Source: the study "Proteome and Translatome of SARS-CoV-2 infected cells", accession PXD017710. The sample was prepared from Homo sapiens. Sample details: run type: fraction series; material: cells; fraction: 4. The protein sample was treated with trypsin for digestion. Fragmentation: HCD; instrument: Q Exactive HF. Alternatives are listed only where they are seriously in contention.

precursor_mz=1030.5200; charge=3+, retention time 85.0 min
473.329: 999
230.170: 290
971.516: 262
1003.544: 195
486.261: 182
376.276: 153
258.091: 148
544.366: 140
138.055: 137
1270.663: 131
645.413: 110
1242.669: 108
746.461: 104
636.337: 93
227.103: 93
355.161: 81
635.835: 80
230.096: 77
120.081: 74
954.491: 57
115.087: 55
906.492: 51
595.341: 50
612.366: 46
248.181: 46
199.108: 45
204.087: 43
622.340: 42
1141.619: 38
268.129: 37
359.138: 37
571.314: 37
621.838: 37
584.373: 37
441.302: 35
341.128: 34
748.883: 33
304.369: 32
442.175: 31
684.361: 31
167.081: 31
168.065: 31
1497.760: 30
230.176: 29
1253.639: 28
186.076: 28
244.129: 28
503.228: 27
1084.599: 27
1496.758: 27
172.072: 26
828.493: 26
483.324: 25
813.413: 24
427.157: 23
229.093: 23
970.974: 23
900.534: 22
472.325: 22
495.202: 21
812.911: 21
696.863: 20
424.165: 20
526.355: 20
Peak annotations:
m/z 376.28: y1 +K(+229.16)
m/z 473.33: y2 +P
m/z 544.37: y3 +A
m/z 645.41: y4 +T
m/z 746.46: y5 +T
m/z 906.49: y6 +C(+57.02)
m/z 1003.54: y7 +P
m/z 483.32: b2 +(+229.16)-PR
m/z 612.37: b3 +E
m/z 971.52: b6 +PFD
m/z 486.26: b6(2+)
m/z 1084.60: b7 +L
m/z 1141.62: b8 +G
m/z 571.31: b8(2+)
m/z 1270.66: b9 +E
m/z 635.84: b9(2+)
m/z 684.36: b10(2+) +P
m/z 1496.76: b11 +E
m/z 748.88: b11(2+)
m/z 812.91: b12(2+) +Q
m/z 526.36: y3-H2O
m/z 595.34: b3-NH3
m/z 954.49: b6-NH3
m/z 1253.64: b9-NH3
m/z 584.37: a3
m/z 1242.67: a9
m/z 172.07: NG internal
m/z 199.11: EP-CO internal
m/z 227.10: EP internal
m/z 229.09: NGG internal
m/z 230.10: PC(+57.02)-CO internal
m/z 258.09: PC(+57.02) internal
m/z 341.13: PC(+57.02)T-H2O internal
m/z 355.16: PEQ internal
m/z 359.14: PC(+57.02)T internal
m/z 120.08: imm. F
m/z 230.17: cleaved tag
m/z 636.34: b9(2+) iso1
m/z 813.41: b12(2+) iso1
m/z 1497.76: b11 iso1
Possible peptides:
1. (+229.16)-PREPFDLGEPEQSNGGFPC(+57.02)TTAPK(+229.16), 99%
Modifications: a TMT 6/10/11-plex tag on the N-terminus, carbamidomethylation on C19 and a TMT 6/10/11-plex tag on K24
Chemical formula: C130[13C]8H211N33[15N]2O43S
Calculated mass: 3088.5330 Da
Mass error: +1.7 ppm
Intensity explained: 83%
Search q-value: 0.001
From protein: Endophilin-A2 (SH3GL1, Q99961)
Protein positions: 259-282
Organism: Homo sapiens
Neutral mass: 3088.538 Da